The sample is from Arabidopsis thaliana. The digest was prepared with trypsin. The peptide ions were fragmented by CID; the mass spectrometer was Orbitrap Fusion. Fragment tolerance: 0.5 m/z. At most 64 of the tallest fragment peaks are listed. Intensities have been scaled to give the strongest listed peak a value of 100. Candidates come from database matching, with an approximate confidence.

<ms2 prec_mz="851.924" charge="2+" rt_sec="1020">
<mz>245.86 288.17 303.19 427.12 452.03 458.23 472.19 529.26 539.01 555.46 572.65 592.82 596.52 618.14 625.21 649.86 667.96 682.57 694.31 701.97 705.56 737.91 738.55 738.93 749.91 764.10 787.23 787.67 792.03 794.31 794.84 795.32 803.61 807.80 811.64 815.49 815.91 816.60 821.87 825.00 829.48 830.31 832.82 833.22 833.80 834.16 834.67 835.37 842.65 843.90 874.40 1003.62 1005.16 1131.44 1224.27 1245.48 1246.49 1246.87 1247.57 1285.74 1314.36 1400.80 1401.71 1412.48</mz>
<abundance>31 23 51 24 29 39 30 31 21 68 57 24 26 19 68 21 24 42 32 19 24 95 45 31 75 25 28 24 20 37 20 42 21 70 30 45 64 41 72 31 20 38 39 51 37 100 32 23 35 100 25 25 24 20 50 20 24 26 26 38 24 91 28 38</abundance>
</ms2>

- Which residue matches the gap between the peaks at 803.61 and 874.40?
  A difference of 70.79 is observed; it matches alanine (A), residue mass 71.04.

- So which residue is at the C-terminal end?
  Arginine (R).

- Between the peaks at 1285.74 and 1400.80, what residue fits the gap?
  The peaks are 115.06 apart, matching aspartate (D) with residue mass 115.03.

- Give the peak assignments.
  a_3 (288.17), y_2 (303.19), b_5 (458.23), y_6 (803.61), b_8 (829.48), y_7 (874.40), y_8 (1003.62), y_10 (1245.48), b_12 (1285.74), b_13 (1400.80), b_13 isotope (1401.71)

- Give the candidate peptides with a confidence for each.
  SVEAANKEAQEQDKR (very high)

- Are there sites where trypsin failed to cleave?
  The chain stayed uncut after K7 and K14, which makes 2.

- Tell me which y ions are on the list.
  y2, y6, y7, y8 and y10.

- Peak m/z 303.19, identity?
  Assignment for m/z 303.19: y_2, i.e. the last 2 residues (KR), charge 1+.

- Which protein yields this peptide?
  Transmembrane protein (C24_LOCUS15394, A0A5S9XJV4), residues 163 to 177 (not unique: other genes encoding it, 1).